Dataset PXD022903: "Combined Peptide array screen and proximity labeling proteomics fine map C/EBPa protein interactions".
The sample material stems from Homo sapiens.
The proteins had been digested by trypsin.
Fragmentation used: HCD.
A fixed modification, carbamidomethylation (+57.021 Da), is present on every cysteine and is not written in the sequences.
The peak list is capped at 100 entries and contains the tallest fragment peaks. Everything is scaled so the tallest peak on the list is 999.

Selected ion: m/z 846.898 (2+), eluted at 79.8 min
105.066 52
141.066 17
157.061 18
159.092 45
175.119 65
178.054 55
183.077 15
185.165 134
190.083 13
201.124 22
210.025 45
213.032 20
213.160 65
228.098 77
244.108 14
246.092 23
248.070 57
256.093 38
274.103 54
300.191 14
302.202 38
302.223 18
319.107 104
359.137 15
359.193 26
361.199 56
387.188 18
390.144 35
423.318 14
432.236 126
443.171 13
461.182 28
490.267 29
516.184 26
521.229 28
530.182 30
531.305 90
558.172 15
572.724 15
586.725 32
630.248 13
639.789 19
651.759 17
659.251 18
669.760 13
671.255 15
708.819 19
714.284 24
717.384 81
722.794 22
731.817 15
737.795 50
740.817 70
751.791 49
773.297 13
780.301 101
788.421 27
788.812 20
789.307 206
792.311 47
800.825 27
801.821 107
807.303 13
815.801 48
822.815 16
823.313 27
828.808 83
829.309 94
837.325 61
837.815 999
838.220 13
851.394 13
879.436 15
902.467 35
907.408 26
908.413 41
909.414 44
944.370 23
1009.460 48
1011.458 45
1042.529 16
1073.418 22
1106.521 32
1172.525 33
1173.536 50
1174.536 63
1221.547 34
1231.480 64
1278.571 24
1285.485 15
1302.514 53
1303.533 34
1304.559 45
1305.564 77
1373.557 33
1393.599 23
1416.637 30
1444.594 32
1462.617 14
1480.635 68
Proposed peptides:
1. IVSDGN[+0.9840]GM[+15.9949]NAWVAWR, probability 0.99
Mods: deamidation on N6 and oxidation on M8 | Monoisotopic mass: 1691.7726 Da | Matched intensity: 25% | Bonds covered: 12 of 14 | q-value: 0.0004 | Protein match: Lysozyme C (LYZ, P00698) | Measured neutral mass: 1691.781 Da | Residues the ladder does not order: I1-V2, G7-M8
Matched peaks: 175.119 y1; 361.199 y2; 432.236 y3; 531.305 y4; 717.384 y5; 788.421 y6; 902.467 y7; 1106.521 y9; 1221.547 y10; 1278.571 y11; 639.789 y11²⁺; 1393.599 y12; 1480.635 y13; 740.817 y13²⁺; 213.160 b2; 300.191 b3; 1042.529 y9-CH4SO; 1416.637 y13-CH4SO; 1462.617 y13-H2O; 708.819 y13-CH4SO²⁺; 731.817 y13-H2O²⁺; 185.165 a2; 319.107 GM[+15.9949]N internal; 390.144 GM[+15.9949]NA internal; 159.092 Imm-W